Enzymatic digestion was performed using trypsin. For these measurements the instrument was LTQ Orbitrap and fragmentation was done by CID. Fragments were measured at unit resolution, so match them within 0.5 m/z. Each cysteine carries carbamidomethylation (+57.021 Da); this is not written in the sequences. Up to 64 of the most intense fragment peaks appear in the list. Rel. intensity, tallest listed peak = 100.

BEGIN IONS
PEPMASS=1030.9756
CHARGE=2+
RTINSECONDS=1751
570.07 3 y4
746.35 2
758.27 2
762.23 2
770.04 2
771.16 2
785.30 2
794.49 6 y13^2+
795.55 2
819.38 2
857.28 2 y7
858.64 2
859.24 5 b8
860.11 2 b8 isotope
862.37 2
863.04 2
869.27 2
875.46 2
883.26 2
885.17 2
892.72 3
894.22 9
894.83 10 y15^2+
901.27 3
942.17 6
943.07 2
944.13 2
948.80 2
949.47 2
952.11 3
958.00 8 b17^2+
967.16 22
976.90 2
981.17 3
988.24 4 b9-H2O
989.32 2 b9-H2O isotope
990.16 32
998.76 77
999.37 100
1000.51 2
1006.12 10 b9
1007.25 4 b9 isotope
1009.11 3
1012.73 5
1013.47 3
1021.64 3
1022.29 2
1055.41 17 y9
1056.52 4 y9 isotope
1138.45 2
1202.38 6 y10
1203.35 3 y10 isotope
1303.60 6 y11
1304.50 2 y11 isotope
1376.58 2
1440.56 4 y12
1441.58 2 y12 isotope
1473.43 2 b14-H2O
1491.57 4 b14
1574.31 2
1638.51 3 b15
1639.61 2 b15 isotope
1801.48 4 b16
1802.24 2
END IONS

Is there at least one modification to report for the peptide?
Yes; oxidation on M6 and oxidation on M9.

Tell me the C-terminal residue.
K, lysine.

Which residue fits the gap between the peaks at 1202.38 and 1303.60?
For a gap of 101.22, the match is threonine (T), with residue mass 101.05.

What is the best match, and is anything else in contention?
TGDAEM[Oxidation]HTM[Oxidation]PTSTVFYLK
Estimated probability: 0.99